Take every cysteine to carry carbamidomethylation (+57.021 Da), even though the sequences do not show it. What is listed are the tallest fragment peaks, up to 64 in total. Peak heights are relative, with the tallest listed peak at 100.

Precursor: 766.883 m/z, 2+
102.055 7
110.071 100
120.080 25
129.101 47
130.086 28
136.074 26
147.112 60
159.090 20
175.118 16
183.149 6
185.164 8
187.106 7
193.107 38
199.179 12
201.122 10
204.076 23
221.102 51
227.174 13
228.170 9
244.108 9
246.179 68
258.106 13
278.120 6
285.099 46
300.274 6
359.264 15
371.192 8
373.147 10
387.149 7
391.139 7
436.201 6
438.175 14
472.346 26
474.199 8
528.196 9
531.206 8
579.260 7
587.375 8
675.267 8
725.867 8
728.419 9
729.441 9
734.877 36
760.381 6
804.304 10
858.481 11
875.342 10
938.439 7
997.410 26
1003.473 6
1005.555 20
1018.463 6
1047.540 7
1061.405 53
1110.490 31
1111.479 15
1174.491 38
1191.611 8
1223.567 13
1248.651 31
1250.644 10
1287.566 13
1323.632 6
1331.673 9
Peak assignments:
imm. E 102.055
imm. H 110.071
imm. F 120.080
y1-H2O 129.101
y1-NH3 130.086
y1 147.112
imm. W 159.090
internal LI-CO 199.179
b2-CH4SO 221.102
internal LI 227.174
y2-H2O 228.170
internal GW 244.108
y2 246.179
internal AAD 258.106
b3-CH4SO 278.120
b2 285.099
y3 359.264
internal AADL 371.192
internal EAAD 387.149
internal M[+15.9949]GW 391.139
b7++ 438.175
y4 472.346
b4 528.196
b9++ 531.206
y5 587.375
b5 675.267
y7 729.441
precursor-CH4SO++ 734.877
b6 804.304
y8 858.481
b7 875.342
b9-CH4SO 997.410
y9 1005.555
b9 1061.405
b10-CH4SO 1110.490
b10 1174.491
b11-CH4SO 1223.567
y11 1248.651
b11 1287.566
Proposed peptide: HM[+15.9949]GWFEAADLIVK, firm, 99%
PTMs: oxidation on M2; Chemical formula: C71H105N17O19S; Monoisotopic mass: 1531.7493 Da; Intensity explained: 78%; Cleavages seen: 10 of 12; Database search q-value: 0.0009; Neutral mass: 1531.751 Da; Residues the ladder does not order: H1-M2, G3-W4

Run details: Digestion was done with trypsin. What were the spectra measured on? Q Exactive HF-X.